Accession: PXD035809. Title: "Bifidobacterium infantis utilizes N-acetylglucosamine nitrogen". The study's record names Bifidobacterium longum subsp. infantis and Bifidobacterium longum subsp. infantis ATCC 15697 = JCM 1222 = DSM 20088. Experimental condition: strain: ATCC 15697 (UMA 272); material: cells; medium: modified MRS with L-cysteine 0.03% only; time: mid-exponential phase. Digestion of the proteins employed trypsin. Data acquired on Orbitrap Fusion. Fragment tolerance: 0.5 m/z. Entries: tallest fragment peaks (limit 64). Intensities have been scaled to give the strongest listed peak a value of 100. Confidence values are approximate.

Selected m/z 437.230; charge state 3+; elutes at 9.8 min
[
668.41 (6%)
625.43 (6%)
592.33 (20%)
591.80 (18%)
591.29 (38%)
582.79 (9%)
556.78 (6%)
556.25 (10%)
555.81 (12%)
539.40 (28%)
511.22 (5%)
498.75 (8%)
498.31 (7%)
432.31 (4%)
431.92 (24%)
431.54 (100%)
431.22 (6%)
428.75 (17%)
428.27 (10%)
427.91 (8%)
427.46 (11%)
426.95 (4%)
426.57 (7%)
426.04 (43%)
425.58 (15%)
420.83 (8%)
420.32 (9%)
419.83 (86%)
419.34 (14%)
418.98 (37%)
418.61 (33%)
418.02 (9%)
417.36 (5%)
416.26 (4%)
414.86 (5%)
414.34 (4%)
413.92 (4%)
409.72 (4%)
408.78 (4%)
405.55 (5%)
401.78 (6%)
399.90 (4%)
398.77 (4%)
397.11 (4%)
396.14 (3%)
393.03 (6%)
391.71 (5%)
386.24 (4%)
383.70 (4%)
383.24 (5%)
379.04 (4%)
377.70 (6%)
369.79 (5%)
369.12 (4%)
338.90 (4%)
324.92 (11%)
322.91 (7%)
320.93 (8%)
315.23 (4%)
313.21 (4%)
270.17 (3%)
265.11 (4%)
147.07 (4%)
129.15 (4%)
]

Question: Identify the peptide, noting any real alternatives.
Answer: KADVNNETYKK
Reliability: 0.99

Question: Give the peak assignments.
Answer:
147.07  y1
315.23  b3
391.71  y6²⁺
414.34  b4
427.91  b8-H2O²⁺
431.54  parent-H2O³⁺
498.75  y8²⁺
539.40  y4
555.81  y9²⁺
591.29  y10²⁺
668.41  y5

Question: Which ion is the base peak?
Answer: m/z 431.54, ion parent-H2O³⁺, the whole peptide after loss of water.

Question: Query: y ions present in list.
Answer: y1, y4, y5, y6, y8, y9 and y10.

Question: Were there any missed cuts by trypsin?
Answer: The peptide has 2, after K1 and K10.

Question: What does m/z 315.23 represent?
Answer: m/z 315.23 is labelled b3, which refers to the first 3 residues (KAD), charge 1+.